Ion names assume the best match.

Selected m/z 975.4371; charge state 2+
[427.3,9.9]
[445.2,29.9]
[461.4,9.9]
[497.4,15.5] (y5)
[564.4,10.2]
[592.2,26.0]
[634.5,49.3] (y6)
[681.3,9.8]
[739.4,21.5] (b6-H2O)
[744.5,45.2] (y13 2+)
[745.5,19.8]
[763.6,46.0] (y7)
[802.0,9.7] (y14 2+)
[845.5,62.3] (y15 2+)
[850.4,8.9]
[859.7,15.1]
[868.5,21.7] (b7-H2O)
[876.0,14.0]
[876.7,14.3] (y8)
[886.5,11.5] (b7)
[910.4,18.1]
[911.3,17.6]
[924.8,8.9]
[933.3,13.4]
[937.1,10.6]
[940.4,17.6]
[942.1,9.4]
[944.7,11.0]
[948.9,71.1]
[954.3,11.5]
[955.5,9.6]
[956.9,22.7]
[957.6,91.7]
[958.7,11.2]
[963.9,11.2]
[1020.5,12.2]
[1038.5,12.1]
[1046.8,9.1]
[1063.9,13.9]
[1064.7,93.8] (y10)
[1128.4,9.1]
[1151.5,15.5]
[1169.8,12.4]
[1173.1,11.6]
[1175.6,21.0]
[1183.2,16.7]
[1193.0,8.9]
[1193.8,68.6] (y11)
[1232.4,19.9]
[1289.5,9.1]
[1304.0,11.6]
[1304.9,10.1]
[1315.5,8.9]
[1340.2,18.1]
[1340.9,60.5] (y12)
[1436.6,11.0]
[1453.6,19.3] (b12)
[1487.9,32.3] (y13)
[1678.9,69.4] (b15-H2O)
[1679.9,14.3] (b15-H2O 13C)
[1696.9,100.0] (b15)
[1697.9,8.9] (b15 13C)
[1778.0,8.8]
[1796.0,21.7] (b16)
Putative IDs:
1. EMSDFFESTIEHGADVK[Label:13C(6)15N(2)] (confidence 99%)
Modified residues: a heavy SILAC label on K17
Chemical formula: C78[13C]6H124N18[15N]2O31S
Theoretical neutral mass: 1948.8604 Da
Explained intensity: 52%
Neutral mass: 1948.860 Da

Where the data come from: The sample under study is from Staphylococcus aureus subsp. aureus str. Newman. Peptides were generated by digestion with trypsin. The fragments were produced by CID. Fragment tolerance: 0.5 m/z.